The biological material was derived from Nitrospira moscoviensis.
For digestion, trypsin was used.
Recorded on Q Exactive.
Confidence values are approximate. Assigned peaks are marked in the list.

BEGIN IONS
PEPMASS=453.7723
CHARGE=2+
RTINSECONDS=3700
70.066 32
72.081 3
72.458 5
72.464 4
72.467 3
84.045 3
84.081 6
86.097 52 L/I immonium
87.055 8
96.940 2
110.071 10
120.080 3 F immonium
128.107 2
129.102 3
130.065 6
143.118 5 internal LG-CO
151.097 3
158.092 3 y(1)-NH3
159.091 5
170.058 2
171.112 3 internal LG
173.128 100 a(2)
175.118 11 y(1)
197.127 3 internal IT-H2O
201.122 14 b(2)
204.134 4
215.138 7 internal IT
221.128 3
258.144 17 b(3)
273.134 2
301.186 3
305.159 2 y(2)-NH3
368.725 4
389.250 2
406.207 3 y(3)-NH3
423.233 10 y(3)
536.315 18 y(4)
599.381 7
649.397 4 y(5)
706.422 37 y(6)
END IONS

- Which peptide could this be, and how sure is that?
  SLGLITFR
Est. probability: 0.99